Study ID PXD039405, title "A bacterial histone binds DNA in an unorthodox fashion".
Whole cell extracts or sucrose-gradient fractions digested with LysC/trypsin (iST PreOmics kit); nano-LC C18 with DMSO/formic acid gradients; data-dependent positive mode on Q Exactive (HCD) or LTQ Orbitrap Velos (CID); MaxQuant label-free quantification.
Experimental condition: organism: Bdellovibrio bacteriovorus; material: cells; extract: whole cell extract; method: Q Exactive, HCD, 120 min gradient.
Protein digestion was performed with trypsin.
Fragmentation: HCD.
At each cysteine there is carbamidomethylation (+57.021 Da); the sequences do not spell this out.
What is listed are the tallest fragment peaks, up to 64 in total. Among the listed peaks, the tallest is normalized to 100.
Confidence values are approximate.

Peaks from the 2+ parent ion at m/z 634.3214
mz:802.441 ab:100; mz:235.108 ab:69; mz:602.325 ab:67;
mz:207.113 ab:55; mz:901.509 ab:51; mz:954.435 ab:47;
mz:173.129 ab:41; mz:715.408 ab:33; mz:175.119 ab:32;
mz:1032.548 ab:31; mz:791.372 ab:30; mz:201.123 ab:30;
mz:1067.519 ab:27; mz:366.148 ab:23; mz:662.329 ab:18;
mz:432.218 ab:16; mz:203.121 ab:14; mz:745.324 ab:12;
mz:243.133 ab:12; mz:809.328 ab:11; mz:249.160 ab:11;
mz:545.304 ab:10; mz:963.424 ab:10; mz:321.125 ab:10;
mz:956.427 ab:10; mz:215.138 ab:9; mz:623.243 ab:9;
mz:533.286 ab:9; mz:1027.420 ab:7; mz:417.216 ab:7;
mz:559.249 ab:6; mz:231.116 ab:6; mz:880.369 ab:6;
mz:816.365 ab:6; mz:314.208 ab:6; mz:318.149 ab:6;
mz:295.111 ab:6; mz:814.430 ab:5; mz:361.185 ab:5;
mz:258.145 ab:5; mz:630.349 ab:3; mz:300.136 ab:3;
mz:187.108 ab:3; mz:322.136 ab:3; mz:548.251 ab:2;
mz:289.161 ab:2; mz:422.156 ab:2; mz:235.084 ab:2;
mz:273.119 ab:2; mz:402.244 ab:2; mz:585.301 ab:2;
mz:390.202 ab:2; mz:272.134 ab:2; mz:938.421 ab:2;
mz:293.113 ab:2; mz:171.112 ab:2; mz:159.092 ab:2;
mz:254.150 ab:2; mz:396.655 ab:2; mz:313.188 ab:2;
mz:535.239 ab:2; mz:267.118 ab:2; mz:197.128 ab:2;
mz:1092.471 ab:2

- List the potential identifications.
  SIIYEEMLNR
Confidence in the match: 99%

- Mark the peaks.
  y1+ +R at 175.119, y2+ +N at 289.161, y3+ +L at 402.244, y4+ +M at 533.286, y5+ +E at 662.329, y6+ +E at 791.372, y7+ +Y at 954.435, y8+ +I at 1067.519, b2+ +SI at 201.123, b3+ +I at 314.208, y2-NH3+ at 272.134, a2+ at 173.129, internal-YEE at 422.156, internal-IYEE at 535.239

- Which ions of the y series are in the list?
  y1, y2, y3, y4, y5, y6, y7 and y8.

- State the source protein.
  Hydrolase (AZI87_08870, A0A162GZG4, Bdellovibrio bacteriovorus), residues 276 to 285 (shared; other genes: 3).

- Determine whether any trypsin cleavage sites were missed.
  No.